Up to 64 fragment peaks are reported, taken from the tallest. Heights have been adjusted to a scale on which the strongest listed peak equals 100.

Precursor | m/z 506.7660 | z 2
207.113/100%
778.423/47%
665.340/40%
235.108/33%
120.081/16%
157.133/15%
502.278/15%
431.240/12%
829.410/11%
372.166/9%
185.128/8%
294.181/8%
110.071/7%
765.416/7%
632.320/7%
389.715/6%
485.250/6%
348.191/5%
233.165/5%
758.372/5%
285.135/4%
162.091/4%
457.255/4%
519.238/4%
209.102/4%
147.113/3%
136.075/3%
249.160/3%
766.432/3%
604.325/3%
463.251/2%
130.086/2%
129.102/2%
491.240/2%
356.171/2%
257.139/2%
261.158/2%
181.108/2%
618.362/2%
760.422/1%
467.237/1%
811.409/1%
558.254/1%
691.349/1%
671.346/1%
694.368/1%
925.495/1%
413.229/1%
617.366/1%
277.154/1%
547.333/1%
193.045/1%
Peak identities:
y1	147.113
y2	294.181
y3	431.240
y4	502.278
y5	665.340
y6	778.423
y6++	389.715
y7	925.495
y7++	463.251
b2	235.108
b3	348.191
y1-H2O	129.102
y1-NH3	130.086
y2-NH3	277.154
y3-H2O	413.229
y4-NH3	485.250
a2	207.113
internal-AH-CO	181.108
internal-AH	209.102
internal-FL-CO	233.165
internal-HF-CO	257.139
internal-FL	261.158
internal-HF	285.135
internal-AHF	356.171
internal-YAH	372.166
internal-YAHF	519.238
Imm-H	110.071
Imm-F	120.081
Imm-Y	136.075
ID: SFLYAHFK
Probability: 99%
Modified residues: none
Formula: C51H69N11O11
Theoretical neutral mass: 1011.5178 Da
Backbone bonds with an ion: 7 of 7
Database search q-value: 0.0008
Species: Rattus norvegicus

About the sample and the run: Source species: Rattus norvegicus. Experimental condition: strain: BXH6 recombinant inbred; material: liver; genotype: Tuft1 nonsense mutant. Enzymatic digestion was performed using trypsin. How were the spectra acquired? On Orbitrap Exploris 480, using HCD.